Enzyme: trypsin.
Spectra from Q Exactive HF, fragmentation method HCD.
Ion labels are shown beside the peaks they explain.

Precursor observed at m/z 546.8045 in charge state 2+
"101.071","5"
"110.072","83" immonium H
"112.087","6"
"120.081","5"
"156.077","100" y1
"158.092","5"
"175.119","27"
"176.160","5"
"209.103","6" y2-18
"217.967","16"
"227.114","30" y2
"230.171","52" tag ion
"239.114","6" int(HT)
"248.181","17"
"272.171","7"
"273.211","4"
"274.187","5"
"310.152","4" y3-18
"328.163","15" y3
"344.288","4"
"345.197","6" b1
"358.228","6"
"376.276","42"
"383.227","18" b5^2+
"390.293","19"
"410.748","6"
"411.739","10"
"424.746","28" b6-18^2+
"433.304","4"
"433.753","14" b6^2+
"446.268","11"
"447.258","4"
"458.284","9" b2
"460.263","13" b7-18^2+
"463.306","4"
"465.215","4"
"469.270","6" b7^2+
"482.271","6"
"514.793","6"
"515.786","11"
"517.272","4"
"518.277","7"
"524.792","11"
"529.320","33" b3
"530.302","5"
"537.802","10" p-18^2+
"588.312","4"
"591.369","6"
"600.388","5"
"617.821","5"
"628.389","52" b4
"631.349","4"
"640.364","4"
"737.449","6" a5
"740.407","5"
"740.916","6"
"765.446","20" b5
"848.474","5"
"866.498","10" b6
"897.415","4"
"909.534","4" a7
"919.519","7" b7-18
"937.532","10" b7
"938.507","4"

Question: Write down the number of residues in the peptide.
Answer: Its length is 8 residues.

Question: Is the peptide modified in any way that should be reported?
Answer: Yes, modified as follows: a TMT 6/10/11-plex tag on the N-terminus.

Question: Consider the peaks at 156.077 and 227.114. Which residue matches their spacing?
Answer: The interval measures 71.037 and matches alanine (A), residue mass 71.037.

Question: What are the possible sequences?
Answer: (+229.16)-DLAVHTAH, firm, 99%

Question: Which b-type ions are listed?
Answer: b1, b2, b3, b4, b5, b6 and b7.

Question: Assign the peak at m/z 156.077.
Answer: m/z 156.077 is assigned as y1, that is, the last residue (H), charge 1+.

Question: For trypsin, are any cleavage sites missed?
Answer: The peptide contains none.